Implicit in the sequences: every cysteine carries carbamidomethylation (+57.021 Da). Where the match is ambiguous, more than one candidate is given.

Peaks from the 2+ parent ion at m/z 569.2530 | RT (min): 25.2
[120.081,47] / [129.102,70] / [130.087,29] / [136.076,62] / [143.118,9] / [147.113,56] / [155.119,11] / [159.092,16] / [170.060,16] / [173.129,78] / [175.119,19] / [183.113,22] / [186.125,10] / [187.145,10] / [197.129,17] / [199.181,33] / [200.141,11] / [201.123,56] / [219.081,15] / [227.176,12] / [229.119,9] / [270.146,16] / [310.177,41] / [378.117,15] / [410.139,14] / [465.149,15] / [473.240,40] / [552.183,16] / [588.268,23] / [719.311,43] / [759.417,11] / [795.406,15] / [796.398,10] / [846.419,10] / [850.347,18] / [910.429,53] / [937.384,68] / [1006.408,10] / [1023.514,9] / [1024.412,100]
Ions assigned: 129.10 is y1-H2O, 130.09 is y1-NH3, 136.08 is Imm-Y, 147.11 is y1, 173.13 is a2, 183.11 is b2-H2O, 201.12 is b2, 219.08 is int(SM), 270.15 is b3-H2O, 310.18 is y2, 378.12 is int(MMD), 410.14 is int(MDY), 465.15 is int(SMMD), 473.24 is y3, 588.27 is y4, 719.31 is y5, 850.35 is y6, 937.38 is y7, 1006.41 is y8-H2O, 1024.41 is y8
Interpretation: ISSMMDYYK (confidence 99%)
Error: +2.8 ppm
Explained intensity: 70%
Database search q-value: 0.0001
Neutral mass: 1136.491 Da

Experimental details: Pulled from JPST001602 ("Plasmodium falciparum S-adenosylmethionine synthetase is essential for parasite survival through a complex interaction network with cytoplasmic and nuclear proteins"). Recorded for this sample: organism: Plasmodium falciparum; strain: NF54; extract: streptavidin pull-down of biotinylated proteins; method: nanoLC-MS/MS Orbitrap Exploris 480 DDA positive mode. Proteins were subjected to digestion with trypsin. Dissociation method: HCD.